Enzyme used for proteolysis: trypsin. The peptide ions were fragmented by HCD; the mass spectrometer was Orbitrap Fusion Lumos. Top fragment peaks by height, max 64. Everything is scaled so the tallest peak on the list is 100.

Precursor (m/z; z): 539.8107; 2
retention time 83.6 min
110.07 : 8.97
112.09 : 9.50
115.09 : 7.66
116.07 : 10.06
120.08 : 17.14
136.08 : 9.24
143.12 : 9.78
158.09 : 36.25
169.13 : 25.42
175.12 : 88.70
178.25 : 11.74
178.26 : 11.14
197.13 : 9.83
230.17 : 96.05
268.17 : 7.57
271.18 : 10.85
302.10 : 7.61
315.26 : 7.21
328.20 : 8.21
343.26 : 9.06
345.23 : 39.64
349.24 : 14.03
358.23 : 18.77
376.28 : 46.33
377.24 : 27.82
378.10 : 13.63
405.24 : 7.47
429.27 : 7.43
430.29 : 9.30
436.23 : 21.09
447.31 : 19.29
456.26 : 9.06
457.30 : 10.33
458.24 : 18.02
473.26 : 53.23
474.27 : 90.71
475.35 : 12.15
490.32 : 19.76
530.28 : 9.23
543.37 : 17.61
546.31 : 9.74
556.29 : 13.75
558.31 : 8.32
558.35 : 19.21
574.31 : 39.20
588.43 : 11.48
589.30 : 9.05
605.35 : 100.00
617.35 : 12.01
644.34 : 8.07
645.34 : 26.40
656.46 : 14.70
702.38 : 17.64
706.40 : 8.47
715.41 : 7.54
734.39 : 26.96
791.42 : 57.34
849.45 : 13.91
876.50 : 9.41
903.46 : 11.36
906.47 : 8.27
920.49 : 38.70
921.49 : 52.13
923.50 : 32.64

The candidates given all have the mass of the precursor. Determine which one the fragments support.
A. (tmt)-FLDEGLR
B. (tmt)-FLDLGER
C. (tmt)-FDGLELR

A, (tmt)-FLDEGLR.

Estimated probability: 0.99
Peak annotations:
112.09,Imm-R-NH3
120.08,Imm-F
158.09,y1-NH3
175.12,y1
230.17,cleaved tag
271.18,y2-NH3
302.10,internal-DEG
328.20,y3-NH3
345.23,y3
349.24,a1
377.24,b1
456.26,y4-H2O
474.27,y4
490.32,b2
589.30,y5
605.35,b3
702.38,y6
706.40,a4
734.39,b4
791.42,b5